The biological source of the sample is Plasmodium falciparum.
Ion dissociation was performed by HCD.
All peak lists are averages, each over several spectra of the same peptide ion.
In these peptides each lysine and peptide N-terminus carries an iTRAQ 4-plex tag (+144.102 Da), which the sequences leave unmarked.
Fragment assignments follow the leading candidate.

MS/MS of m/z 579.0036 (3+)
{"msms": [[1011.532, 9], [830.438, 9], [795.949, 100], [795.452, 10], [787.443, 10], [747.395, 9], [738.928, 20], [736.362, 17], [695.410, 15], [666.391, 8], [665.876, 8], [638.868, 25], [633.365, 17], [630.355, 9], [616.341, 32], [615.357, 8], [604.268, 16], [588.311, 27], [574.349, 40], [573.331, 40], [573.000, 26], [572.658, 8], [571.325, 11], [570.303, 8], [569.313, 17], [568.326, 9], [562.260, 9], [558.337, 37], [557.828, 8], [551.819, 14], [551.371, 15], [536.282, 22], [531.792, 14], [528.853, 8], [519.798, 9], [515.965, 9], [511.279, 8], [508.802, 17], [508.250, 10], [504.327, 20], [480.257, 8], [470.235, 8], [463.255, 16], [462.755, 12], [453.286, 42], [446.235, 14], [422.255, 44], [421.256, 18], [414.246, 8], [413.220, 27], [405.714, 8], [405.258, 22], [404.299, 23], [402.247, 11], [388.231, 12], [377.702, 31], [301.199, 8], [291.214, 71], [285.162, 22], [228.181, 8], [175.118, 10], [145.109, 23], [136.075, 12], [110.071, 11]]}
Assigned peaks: y1 +K = 291.214, y2 +N = 405.258, y3 +V = 504.327, y4 +E = 633.365, y5^2+ +K = 453.286, y7^2+ +LE = 574.349, y8^2+ +E = 638.868, y9^2+ +I = 695.410, y10^2+ +S = 738.928, b4 = 588.311, b6 +LE = 830.438, b7^2+ +K = 551.819, b8^2+ +E = 616.341, b9^2+ +V = 665.876, y2-17 = 388.231, y4-18 = 615.357, y6-18^2+ = 508.802, y8-17^2+ = 630.355, b4-18 = 570.303, p-18^3+ = 573.000, p-17^3+ = 573.331, internal-EK = 402.247, tag ion = 145.109
Matches:
* NSIELEKEVNK (99%)
Modifications: only the fixed ones
Elemental formula: C67[13C]9H131N18[15N]3O24
Theoretical neutral mass: 1733.9889 Da
Share of listed intensity explained: 44%
Order taken from the database: L5-E6